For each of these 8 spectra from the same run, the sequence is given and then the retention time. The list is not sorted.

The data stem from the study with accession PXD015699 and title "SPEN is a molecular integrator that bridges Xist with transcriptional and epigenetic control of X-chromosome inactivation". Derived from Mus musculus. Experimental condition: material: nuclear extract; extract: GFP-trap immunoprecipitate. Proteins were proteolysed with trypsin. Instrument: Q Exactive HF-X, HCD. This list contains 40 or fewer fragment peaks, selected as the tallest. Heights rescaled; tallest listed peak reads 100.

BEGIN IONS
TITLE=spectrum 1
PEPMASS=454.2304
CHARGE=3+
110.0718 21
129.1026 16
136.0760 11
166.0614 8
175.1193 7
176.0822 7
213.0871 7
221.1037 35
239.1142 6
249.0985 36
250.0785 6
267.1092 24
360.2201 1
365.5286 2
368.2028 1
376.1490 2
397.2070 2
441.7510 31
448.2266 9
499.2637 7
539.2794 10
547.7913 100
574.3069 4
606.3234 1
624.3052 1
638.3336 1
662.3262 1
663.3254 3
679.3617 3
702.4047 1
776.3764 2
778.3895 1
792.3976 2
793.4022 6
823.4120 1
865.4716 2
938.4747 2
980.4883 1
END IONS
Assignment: EHPDYKYRPR (confidence 0.99)
Fragment ions:
110.0718  imm. H
136.0760  imm. Y
175.1193  y1+
213.0871  internal PD
239.1142  a2+
249.0985  b2-H2O+
267.1092  b2+
360.2201  y5++
365.5286  y8+++
376.1490  internal PDY
441.7510  y6++
448.2266  parent-H2O+++
499.2637  y7++
539.2794  y8-NH3++
547.7913  y8++
574.3069  y4-NH3+
702.4047  y5-NH3+
823.4120  internal PDYKYR
865.4716  y6-NH3+
980.4883  y7-NH3+
tR = 19.8 min

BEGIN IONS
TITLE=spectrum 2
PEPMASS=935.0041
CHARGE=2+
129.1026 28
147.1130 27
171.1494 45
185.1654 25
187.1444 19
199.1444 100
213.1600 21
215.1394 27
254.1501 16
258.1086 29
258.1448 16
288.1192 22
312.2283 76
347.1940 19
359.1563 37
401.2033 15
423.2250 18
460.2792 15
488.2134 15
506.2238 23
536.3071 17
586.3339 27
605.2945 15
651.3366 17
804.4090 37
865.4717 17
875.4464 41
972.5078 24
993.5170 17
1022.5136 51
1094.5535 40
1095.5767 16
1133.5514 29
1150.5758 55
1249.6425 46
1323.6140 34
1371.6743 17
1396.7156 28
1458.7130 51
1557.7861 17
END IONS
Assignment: VVLVSNYTQTLDLFEK (confidence 0.99)
Fragment ions:
129.1026  y1-H2O+
147.1130  y1+
171.1494  a2+
185.1654  internal VL-CO
199.1444  b2+
213.1600  internal VL
258.1448  y2-H2O+
312.2283  b3+
423.2250  y3+
536.3071  y4+
651.3366  y5+
865.4717  y7+
993.5170  y8+
1371.6743  y11+
1458.7130  y12+
1557.7861  y13+
Likely interfering peptide: ITGEAFVQFASQELAEK (2+, m/z 934.48): b2+ 215.1394, y3+ 347.1940, b4+ 401.2033, y4+ 460.2792, y7+ 804.4090, y8+ 875.4464, y9+ 1022.5136, y10+ 1150.5758, y11+ 1249.6425, y12+ 1396.7156
tR = 85.0 min

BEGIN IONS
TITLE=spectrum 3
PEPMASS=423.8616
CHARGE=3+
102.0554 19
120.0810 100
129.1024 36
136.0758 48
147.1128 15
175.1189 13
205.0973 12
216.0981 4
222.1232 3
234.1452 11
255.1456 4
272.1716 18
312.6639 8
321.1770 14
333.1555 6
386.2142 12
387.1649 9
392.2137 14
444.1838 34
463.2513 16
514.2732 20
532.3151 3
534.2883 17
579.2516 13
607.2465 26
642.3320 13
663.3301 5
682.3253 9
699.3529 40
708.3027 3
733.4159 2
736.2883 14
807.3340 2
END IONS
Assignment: RDDGYEAAASSK (confidence 0.99)
Fragment ions:
102.0554  imm. E
129.1024  y1-H2O+
136.0758  imm. Y
147.1128  y1+
234.1452  y2+
321.1770  y3+
387.1649  b3+
392.2137  y4+
444.1838  b4+
463.2513  y5+
534.2883  y6+
579.2516  a5+
607.2465  b5+
663.3301  y7+
736.2883  b6+
807.3340  b7+
Likely interfering peptide: FGQQNPR (2+, m/z 423.71): y1+ 175.1189, b2+ 205.0973, y2+ 272.1716, b3+ 333.1555, y3+ 386.2142, y4+ 514.2732, y5+ 642.3320, y6+ 699.3529
tR = 19.1 min

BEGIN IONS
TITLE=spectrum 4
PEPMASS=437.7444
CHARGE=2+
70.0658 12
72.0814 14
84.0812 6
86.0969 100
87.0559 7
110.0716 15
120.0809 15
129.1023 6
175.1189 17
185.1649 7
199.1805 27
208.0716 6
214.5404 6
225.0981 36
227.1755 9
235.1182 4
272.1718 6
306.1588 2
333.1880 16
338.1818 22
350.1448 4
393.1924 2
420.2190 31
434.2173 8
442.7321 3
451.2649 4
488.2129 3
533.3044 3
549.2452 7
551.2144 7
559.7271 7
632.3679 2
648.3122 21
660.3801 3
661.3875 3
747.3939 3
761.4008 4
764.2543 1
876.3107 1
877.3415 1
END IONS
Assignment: LLVDQMR (confidence 0.99)
Fragment ions:
72.0814  imm. V
86.0969  imm. L/I
175.1189  y1+
199.1805  a2+
227.1755  b2+
306.1588  y2+
434.2173  y3+
549.2452  y4+
648.3122  y5+
761.4008  y6+
tR = 42.6 min

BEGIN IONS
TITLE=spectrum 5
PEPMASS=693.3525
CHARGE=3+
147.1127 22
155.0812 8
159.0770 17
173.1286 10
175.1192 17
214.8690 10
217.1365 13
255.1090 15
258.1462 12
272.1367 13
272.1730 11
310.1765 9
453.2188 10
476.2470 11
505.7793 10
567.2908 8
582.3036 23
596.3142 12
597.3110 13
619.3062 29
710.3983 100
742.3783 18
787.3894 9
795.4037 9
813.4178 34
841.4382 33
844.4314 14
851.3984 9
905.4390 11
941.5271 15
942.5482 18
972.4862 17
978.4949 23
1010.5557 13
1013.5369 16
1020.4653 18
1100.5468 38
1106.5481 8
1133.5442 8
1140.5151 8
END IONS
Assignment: DRPINFTQQHMPYFRK (confidence 0.99)
Fragment ions:
147.1127  y1+
255.1090  b2-NH3+
272.1367  b2+
476.2470  internal INFT
596.3142  b5+
619.3062  b10++
710.3983  y5+
841.4382  y6+
844.4314  b7+
972.4862  b8+
978.4949  y7+
1100.5468  b9+
1106.5481  y8+
tR = 42.4 min

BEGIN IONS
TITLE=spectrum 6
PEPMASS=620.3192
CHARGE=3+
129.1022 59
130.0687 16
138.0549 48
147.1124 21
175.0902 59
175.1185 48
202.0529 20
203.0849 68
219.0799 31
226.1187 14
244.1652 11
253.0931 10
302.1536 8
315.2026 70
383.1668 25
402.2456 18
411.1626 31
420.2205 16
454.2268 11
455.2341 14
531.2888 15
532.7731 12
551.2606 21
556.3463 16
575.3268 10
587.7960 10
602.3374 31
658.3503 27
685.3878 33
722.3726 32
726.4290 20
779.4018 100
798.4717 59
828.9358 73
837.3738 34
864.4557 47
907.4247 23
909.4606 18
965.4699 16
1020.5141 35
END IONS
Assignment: MAVNQTGEREVLEAVGR (confidence 0.99)
Fragment ions:
175.0902  a2+
175.1185  y1+
203.0849  b2+
302.1536  b3+
402.2456  y4+
531.2888  y5+
658.3503  y12++
779.4018  y14++
828.9358  y15++
864.4557  y16++
Likely interfering peptide: AM(+15.99)LDQLMGTSR (2+, m/z 619.80): b2+ 219.0799, y4+ 420.2205, y5+ 551.2606, y8+ 907.4247, y9+ 1020.5141
tR = 50.9 min

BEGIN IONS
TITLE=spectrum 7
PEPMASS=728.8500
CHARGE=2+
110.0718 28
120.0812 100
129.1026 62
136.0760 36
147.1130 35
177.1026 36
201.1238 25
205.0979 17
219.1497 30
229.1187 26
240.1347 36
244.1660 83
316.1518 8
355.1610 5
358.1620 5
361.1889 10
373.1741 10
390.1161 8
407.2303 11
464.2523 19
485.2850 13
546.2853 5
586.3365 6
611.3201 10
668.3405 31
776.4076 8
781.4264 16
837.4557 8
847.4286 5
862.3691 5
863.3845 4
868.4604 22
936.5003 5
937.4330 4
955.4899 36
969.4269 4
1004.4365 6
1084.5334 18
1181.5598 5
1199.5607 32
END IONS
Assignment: GSLDESSLGFGYPK (confidence 0.99)
Fragment ions:
120.0812  imm. F
129.1026  y1-H2O+
136.0760  imm. Y
147.1130  y1+
177.1026  internal GF-CO
201.1238  internal SL
205.0979  internal GF
229.1187  internal LD
240.1347  b3-H2O+
244.1660  y2+
316.1518  internal SLD
355.1610  b4-H2O+
358.1620  internal LDE
373.1741  b4+
407.2303  y3+
464.2523  y4+
611.3201  y5+
668.3405  y6+
781.4264  y7+
868.4604  y8+
955.4899  y9+
1084.5334  y10+
1181.5598  y11-H2O+
1199.5607  y11+
tR = 62.7 min

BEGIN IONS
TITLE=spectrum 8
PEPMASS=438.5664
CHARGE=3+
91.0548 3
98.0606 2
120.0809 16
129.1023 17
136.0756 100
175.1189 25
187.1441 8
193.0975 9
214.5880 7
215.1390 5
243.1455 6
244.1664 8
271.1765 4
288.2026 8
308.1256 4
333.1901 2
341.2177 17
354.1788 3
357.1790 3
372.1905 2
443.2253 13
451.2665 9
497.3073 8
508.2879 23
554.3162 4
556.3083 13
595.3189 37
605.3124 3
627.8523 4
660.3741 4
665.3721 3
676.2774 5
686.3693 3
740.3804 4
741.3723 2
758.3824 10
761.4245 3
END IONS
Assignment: NKEAIYSGYIR (confidence 0.99)
Fragment ions:
136.0756  imm. Y
175.1189  y1+
243.1455  b2+
271.1765  y2-NH3+
288.2026  y2+
308.1256  internal YSG
354.1788  b3-H2O+
372.1905  b3+
443.2253  b4+
451.2665  y3+
508.2879  y4+
556.3083  b5+
595.3189  y5+
758.3824  y6+
tR = 35.6 min